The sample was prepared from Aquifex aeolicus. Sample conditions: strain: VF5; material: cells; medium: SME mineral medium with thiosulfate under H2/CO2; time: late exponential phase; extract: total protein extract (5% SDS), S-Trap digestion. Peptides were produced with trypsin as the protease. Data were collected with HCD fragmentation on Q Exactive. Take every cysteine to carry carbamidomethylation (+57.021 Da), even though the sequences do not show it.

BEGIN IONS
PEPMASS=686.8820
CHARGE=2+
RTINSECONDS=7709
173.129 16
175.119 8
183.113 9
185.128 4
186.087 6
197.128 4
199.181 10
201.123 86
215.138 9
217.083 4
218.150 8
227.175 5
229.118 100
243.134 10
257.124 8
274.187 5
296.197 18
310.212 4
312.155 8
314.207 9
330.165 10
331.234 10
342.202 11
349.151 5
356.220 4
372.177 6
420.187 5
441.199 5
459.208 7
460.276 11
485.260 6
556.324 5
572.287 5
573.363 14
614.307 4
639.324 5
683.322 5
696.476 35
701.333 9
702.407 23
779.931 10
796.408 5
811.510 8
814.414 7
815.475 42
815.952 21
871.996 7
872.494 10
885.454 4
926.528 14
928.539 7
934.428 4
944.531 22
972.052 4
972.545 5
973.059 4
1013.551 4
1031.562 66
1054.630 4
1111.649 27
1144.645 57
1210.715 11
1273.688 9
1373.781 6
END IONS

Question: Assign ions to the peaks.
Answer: 218.15 y2, 331.23 y3, 460.28 y4, 573.36 y5, 702.41 y6, 944.53 y8, 1031.56 y9, 1144.65 y10, 1273.69 y11, 229.12 b2, 342.20 b3, 1013.55 y9-H2O, 201.12 a2, 314.21 a3, 185.13 internal-LA, 215.14 internal-EL-CO, 217.08 internal-SE, 243.13 internal-EL, 312.16 internal-ELS-H2O, 330.17 internal-ELS, 356.22 internal-IEL, 372.18 internal-EIE, 459.21 internal-ELSE, 485.26 internal-EIEL

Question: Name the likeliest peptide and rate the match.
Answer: VELSEIELELAK 99%
Probable second peptide in the scan: LSLIAGQYVGKDDPVLIVR [z=3] - 175.12 y1, 274.19 y2, 696.48 y6, 926.53 y8, 1054.63 y9, 1111.65 y10, 1210.72 y11, 1373.78 y12